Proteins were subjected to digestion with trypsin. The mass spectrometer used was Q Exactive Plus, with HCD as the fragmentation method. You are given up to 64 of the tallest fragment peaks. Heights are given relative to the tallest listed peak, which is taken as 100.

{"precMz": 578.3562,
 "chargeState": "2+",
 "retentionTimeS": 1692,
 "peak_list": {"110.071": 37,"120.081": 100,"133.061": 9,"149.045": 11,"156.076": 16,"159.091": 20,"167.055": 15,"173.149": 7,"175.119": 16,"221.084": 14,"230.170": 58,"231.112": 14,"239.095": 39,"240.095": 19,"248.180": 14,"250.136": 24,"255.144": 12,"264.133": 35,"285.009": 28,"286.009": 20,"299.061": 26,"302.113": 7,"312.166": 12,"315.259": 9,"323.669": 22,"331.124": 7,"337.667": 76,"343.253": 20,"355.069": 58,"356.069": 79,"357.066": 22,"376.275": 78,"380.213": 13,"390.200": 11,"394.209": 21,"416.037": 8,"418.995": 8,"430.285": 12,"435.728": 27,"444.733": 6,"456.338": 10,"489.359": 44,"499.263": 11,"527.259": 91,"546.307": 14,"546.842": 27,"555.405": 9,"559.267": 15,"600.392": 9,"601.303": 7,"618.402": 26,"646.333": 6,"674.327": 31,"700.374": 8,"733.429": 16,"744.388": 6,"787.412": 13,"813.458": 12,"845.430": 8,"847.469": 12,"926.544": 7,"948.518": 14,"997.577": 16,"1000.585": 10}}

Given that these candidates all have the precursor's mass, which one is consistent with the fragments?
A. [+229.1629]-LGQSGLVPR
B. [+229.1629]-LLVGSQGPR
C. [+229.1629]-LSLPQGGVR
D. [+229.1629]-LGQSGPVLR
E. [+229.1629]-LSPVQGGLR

[+229.1629]-LLVGSQGPR, candidate B. Matching b and y ions: 3 for A, 7 for B, 4 for C, 3 for D and 4 for E.

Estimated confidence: 99%
Labelled peaks:
  175.119 y1
  230.170 intact tag
  255.144 y2-17
  264.133 y5-17^2+
  312.166 y3-17
  315.259 a1
  343.253 b1
  456.338 b2
  527.259 y5-17
  555.405 b3
  601.303 y6
  700.374 y7
  813.458 y8